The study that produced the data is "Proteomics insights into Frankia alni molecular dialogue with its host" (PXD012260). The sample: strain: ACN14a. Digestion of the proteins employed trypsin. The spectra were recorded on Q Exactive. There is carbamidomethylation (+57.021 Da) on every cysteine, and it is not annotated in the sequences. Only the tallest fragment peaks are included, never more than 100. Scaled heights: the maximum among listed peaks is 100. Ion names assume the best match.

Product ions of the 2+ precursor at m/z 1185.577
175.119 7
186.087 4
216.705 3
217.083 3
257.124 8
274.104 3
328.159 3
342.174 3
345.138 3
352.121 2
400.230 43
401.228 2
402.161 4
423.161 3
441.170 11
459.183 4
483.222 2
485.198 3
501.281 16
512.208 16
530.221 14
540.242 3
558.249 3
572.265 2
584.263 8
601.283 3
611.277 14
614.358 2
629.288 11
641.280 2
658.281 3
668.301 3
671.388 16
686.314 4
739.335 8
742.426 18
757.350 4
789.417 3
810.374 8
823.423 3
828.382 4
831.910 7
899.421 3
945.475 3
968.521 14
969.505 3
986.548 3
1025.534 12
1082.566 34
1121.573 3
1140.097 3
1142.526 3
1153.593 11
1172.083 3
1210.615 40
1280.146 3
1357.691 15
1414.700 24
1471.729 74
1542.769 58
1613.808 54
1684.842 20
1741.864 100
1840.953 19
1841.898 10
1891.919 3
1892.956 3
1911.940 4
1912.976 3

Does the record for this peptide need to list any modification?
No modification to report.

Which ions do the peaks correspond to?
y(1) = 175.119, y(3) = 400.230, y(4) = 501.281, y(5) = 614.358, y(6) = 671.388, y(7) = 742.426, y(9) = 968.521, y(10) = 1025.534, y(11) = 1082.566, y(12) = 1153.593, y(13) = 1210.615, y(14) = 1357.691, y(15) = 1414.700, y(16) = 1471.729, y(17) = 1542.769, y(18) = 1613.808, y(19) = 1684.842, y(20) = 1741.864, y(21) = 1840.953, y(22) = 1911.940, b(3) = 186.087, b(4) = 257.124, b(6) = 459.183, b(7) = 530.221, b(8) = 629.288, b(9) = 686.314, b(10) = 757.350, b(11) = 828.382, b(12) = 899.421, b(6)-H2O = 441.170, b(7)-H2O = 512.208, b(8)-H2O = 611.277, b(9)-H2O = 668.301, b(10)-H2O = 739.335, b(11)-H2O = 810.374, b(15)-H2O = 1142.526, internal-ASD = 274.104, internal-AASD = 345.138

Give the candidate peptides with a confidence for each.
GGAASDAVGAAAGGFGAGGPEAGLTPQR
Posterior probability: 0.99

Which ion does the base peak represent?
The peak at m/z 1741.864 is the ion y(20), which here means the last 20 residues (GAAAGGFGAGGPEAGLTPQR), charge 1+.

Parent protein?
Cysteine--tRNA ligase (cysS1, Q0RBP0), residues 308 to 335.